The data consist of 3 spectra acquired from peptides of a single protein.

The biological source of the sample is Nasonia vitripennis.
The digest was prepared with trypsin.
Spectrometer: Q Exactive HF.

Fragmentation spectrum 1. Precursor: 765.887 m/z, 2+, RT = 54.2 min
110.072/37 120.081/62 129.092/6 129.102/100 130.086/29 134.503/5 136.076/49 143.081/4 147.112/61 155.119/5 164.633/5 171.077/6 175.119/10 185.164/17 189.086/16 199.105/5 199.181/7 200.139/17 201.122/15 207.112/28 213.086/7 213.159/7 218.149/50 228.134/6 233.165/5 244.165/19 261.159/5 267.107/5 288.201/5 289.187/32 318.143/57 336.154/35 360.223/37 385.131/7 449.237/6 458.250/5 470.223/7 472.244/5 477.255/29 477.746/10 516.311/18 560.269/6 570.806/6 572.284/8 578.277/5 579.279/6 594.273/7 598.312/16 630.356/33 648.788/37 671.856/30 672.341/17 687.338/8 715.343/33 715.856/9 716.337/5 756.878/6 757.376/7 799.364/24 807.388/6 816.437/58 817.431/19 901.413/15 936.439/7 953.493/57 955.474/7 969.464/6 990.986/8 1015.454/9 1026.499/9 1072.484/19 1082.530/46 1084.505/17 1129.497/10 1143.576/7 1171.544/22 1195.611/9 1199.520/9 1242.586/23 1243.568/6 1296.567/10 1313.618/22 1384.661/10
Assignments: immonium H = 110.072; immonium F = 120.081; y1-H2O = 129.102; y1-NH3 = 130.086; int AA = 143.081; y1 = 147.112; b2-H2O = 171.077; b2 = 189.086; y2-H2O = 200.139; y2-NH3 = 201.122; y2 = 218.149; int GVA = 228.134; int FL-CO = 233.165; int FL = 261.159; int EH = 267.107; y3 = 289.187; b3-H2O = 318.143; b3 = 336.154; y4 = 360.223; b4 = 449.237; y9 2+ = 477.255; y6 = 516.311; b5-H2O = 560.269; b5 = 578.277; y11 2+ = 598.312; y7 = 630.356; y12 2+ = 671.856; b6 = 715.343; p-H2O 2+ = 756.878; p-NH3 2+ = 757.376; y8 = 816.437; b7 = 901.413; y9 = 953.493; b8 = 1015.454; b9 = 1072.484; y10 = 1082.530; b10 = 1171.544; y11 = 1195.611; b11 = 1242.586; b12 = 1313.618; b13 = 1384.661
Best candidate: TSFLEHWNGVAAAK
Chance of being right: 99%
Close rivals: -
Further peaks fit a co-eluting peptide: AYPDDGLGYGDYPK, 2+, precursor 765.84. Ions: y2 = 244.165; y5 = 579.279; y7 = 799.364; y9 = 969.464; y11 = 1199.520; y12 = 1296.567

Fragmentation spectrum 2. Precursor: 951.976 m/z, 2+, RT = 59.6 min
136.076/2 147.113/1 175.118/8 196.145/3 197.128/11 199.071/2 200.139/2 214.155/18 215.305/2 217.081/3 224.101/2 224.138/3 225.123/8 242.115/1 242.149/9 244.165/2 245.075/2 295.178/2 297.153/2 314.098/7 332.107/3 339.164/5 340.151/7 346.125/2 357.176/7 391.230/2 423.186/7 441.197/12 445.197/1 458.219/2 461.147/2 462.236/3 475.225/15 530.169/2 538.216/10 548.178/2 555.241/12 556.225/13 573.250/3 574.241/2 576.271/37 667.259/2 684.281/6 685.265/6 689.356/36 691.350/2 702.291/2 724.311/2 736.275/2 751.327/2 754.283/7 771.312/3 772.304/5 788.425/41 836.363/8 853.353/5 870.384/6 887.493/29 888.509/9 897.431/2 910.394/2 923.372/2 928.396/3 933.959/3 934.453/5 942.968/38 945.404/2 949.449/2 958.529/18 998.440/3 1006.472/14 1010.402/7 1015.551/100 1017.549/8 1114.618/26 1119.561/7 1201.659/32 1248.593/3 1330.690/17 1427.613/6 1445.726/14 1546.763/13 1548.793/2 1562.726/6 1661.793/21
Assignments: y1 = 175.118; int DT-H2O = 199.071; a2 = 214.155; int DT = 217.081; b2-H2O = 224.138; b2-NH3 = 225.123; b2 = 242.149; int DE = 245.075; int DTD-H2O = 314.098; int DTD = 332.107; b3-H2O = 339.164; b3-NH3 = 340.151; int TDE = 346.125; b3 = 357.176; b4-NH3 = 441.197; b4 = 458.219; int DTDE = 461.147; y4 = 475.225; b5-H2O = 555.241; b5-NH3 = 556.225; b5 = 573.250; y5 = 576.271; b6-H2O = 684.281; b6-NH3 = 685.265; y6 = 689.356; b6 = 702.291; b7-H2O = 771.312; b7-NH3 = 772.304; y7 = 788.425; b8-H2O = 870.384; y8 = 887.493; p-H2O 2+ = 942.968; y9 = 958.529; b10-H2O = 998.440; y10 = 1015.551; y11 = 1114.618; y12 = 1201.659; y13 = 1330.690; y14 = 1445.726; y15 = 1546.763; y16 = 1661.793
Best candidate: QLDTDESVGAVVITGNER
Chance of being right: 99%
Close rivals: -

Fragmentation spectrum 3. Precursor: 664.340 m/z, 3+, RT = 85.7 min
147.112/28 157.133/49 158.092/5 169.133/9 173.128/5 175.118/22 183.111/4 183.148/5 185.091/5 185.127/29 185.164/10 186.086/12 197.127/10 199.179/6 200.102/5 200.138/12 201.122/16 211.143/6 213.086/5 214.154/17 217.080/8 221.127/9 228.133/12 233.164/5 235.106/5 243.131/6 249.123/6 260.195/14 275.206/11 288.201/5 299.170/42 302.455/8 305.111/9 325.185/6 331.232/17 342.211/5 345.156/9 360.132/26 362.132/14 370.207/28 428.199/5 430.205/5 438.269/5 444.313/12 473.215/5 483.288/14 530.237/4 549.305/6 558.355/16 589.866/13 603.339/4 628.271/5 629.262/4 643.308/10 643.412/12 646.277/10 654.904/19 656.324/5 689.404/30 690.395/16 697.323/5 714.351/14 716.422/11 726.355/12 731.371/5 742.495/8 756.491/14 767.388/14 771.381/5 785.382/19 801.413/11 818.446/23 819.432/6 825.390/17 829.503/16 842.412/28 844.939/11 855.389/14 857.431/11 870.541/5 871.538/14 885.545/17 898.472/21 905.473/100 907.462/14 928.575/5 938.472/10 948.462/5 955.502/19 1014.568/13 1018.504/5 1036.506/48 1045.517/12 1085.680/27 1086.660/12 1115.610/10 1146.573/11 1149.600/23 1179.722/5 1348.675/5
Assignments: y1 = 147.112; a2 = 157.133; int NA-CO = 158.092; b2 = 185.127; int NA = 186.086; int AQ = 200.102; int LN-CO = 200.138; y4-NH3 2+ = 214.154; int SE = 217.080; int LN = 228.133; y2 = 260.195; b3 = 299.170; y3 = 331.232; a4 = 342.211; int ALC[+57.0215] = 345.156; int C[+57.0215]AQ = 360.132; b4 = 370.207; y4 = 444.313; int LC[+57.0215]AQ = 473.215; b5 = 483.288; y5 = 558.355; b6 = 643.308; y6 = 689.404; b7-NH3 = 697.323; b7 = 714.351; y7-NH3 = 801.413; y7 = 818.446; b8-NH3 = 825.390; b8 = 842.412; y8 = 905.473; b9-NH3 = 938.472; b9 = 955.502; y9-H2O = 1018.504; y9 = 1036.506; y10 = 1149.600; y12 = 1348.675
Best candidate: ALNALC[+57.0215]AQLMSEMNLAIK
Chance of being right: 99%
Close rivals: -

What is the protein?
Probable enoyl-CoA hydratase, mitochondrial (A0A7M7PYG9).

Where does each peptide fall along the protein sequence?
ALNALCAQLMSEMNLAIK (60-77), QLDTDESVGAVVITGNER (78-95), TSFLEHWNGVAAAK (117-130).

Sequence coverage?
They account for 50 of the protein's 293 residues (17%).